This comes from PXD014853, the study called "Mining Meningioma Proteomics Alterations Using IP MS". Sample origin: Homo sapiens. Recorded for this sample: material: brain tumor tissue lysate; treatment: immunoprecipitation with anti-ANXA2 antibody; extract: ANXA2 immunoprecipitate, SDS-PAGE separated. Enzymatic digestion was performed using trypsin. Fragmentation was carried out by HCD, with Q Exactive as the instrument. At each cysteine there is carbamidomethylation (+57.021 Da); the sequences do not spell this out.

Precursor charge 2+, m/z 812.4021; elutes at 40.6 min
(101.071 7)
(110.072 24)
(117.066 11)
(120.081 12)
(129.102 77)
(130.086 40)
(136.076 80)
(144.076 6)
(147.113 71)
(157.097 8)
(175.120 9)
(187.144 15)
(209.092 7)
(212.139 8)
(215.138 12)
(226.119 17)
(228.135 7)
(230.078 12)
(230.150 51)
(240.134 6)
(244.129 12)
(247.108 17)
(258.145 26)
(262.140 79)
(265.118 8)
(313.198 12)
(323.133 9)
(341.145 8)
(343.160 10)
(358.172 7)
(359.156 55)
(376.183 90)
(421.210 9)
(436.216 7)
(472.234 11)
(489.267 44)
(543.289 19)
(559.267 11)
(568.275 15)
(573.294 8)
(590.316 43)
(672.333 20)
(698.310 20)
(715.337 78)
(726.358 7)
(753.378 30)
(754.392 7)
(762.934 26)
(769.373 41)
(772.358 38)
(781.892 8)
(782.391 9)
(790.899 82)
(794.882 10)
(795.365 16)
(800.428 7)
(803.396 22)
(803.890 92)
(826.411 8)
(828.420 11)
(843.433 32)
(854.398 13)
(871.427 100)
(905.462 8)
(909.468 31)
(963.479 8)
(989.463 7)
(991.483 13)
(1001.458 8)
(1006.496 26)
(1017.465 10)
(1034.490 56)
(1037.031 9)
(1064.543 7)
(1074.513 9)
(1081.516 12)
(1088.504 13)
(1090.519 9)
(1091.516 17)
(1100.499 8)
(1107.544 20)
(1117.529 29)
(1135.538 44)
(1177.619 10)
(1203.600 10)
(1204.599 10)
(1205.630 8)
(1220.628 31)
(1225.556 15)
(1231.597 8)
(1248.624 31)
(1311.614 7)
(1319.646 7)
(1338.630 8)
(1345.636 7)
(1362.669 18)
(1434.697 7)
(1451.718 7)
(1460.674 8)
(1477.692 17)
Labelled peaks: 129.102 (a1) | 130.086 (y1-NH3) | 136.076 (imm. Y) | 147.113 (y1) | 157.097 (b1) | 187.144 (internal TL-CO) | 215.138 (internal TL) | 228.135 (internal LN) | 230.078 (internal ND) | 244.129 (y2-H2O) | 247.108 (internal YT-H2O) | 262.140 (y2) | 265.118 (internal YT) | 313.198 (b2) | 343.160 (internal LND) | 358.172 (y3-H2O) | 359.156 (y3-NH3) | 376.183 (y3) | 421.210 (internal GVYT) | 436.216 (b8++) | 489.267 (y4) | 543.289 (b4) | 559.267 (b10-H2O++) | 568.275 (b10++) | 573.294 (y5-NH3) | 590.316 (y5) | 698.310 (b6-NH3) | 715.337 (b6) | 753.378 (y6) | 772.358 (b7) | 803.396 (p-H2O++) | 803.890 (p-NH3++) | 843.433 (a8) | 854.398 (b8-NH3) | 871.427 (b8) | 909.468 (y8) | 1006.496 (a9) | 1017.465 (b9-NH3) | 1034.490 (b9) | 1081.516 (y10) | 1107.544 (a10) | 1117.529 (b10-H2O) | 1135.538 (b10) | 1220.628 (a11) | 1231.597 (b11-NH3) | 1248.624 (b11) | 1311.614 (y12) | 1345.636 (b12-NH3) | 1362.669 (b12) | 1460.674 (b13-NH3) | 1477.692 (b13)
Matches:
1. (+43.01)-LRTEGDGVYTLNDK | 0.70
Observed mass: 1622.790 Da